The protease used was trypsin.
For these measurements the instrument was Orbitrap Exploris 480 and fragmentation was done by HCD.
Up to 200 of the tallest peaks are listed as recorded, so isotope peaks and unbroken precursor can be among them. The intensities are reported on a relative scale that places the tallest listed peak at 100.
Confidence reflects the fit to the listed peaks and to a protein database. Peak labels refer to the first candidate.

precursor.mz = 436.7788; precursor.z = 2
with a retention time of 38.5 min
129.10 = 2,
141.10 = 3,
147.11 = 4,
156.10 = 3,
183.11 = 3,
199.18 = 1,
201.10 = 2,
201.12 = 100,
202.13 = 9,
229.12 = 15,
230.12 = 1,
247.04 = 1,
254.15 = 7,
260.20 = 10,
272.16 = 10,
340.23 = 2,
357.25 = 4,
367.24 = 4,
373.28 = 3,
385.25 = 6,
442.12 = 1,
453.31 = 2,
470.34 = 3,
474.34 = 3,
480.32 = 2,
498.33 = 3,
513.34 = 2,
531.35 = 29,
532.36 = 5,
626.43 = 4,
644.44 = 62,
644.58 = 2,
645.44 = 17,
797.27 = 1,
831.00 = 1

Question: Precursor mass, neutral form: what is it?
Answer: Taking the proton mass 1.00728 off the m/z and then multiplying by 2 gives 871.543 Da.

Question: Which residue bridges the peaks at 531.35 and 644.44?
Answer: The peaks are 113.09 apart, matching leucine or isoleucine (L/I) with residue mass 113.08.

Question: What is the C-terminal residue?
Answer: Residue: lysine (K).

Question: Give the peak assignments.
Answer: 129.10 (y1-H2O), 147.11 (y1), 201.12 (a2), 202.13 (a2 M+1), 229.12 (b2), 230.12 (b2 M+1), 254.15 (internal-LGT-H2O), 260.20 (y2), 272.16 (internal-LGT), 373.28 (y3), 385.25 (internal-ILGT), 513.34 (y5-H2O), 531.35 (y5), 532.36 (y5 M+1), 626.43 (y6-H2O), 644.44 (y6), 645.44 (y6 M+1)

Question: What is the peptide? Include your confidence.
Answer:
- DILGTLLK (very high)

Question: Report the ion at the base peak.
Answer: The peak at m/z 201.12 belongs to a2, i.e. the first 2 residues (DI), charge 1+, minus CO.

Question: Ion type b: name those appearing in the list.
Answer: b2.

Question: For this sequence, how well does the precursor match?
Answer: Calculated m/z 436.7762 implies an error of +5.9 ppm.